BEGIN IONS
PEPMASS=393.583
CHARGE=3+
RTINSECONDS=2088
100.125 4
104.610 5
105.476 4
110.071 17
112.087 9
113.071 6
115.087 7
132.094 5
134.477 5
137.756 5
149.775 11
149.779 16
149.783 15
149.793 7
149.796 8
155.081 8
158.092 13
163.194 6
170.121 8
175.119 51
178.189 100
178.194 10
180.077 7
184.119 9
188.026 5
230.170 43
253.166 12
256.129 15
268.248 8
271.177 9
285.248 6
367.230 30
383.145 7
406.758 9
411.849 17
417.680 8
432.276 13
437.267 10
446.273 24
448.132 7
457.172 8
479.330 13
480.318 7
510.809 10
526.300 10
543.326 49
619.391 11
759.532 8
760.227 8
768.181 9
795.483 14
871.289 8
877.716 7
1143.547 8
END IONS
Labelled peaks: 175.12 (y1), 543.33 (y5), 230.17 (cleaved tag), 367.23 (b1), 446.27 (y4), 110.07 (Imm-H), 256.13 (PGT internal), 795.48 (y7-NH3), 158.09 (y1-NH3), 619.39 (b3-NH3), 526.30 (y5-NH3), 437.27 (b6-H2O^2), 271.18 (y2-NH3), 184.12 (b1^2), 406.76 (y7^2), 112.09 (Imm-R-NH3), 480.32 (b2)
Suggested sequence: [+229.1629]-HLRPGTLR
P(correct): 98%
Elemental formula: C49[13C]4H92N17[15N]O12
Protein: Nucleoside diphosphate kinase homolog 7 (NME7, Q9Y5B8)
Position in protein: 335-342

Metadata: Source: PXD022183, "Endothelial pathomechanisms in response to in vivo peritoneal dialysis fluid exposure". Sample organism: Homo sapiens. Peptides were generated by digestion with trypsin. Precursors were fragmented using HCD; instrument: Q Exactive.